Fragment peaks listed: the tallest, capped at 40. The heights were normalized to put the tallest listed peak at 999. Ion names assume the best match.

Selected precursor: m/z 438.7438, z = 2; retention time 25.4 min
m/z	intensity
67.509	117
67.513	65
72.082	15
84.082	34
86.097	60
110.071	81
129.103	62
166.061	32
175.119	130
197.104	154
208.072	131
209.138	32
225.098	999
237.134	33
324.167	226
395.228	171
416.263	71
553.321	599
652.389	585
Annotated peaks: 175.12 is y1; 416.26 is y3; 553.32 is y4; 652.39 is y5; 395.23 is y6++; 225.10 is b2; 324.17 is b3; 197.10 is a2; 209.14 is int. HV-CO; 237.13 is int. HV; 72.08 is imm V; 86.10 is imm L/I; 110.07 is imm H
Assignment: SHVHQLR
Match confidence: 0.99
PTMs: none | Formula: C37H61N15O10 | Precursor error: +0.5 ppm | Matched intensity: 88% | Bonds covered: 5 of 6 | Observed mass: 875.473 Da | Order taken from the database: Q5-L6

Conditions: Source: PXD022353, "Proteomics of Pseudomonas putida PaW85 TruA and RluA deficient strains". The sample is from Pseudomonas putida KT2440. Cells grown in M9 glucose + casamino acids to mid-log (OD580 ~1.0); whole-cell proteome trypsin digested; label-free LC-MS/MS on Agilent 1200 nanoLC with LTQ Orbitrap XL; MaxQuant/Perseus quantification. Sample details: strain: PaW85 (KT2440 isogenic); material: whole cells; genotype: wild type; medium: M9 glucose + casamino acids; time: mid-log phase. Peptides were generated by digestion with trypsin. The mass spectrometer used for acquisition was LTQ Orbitrap XL.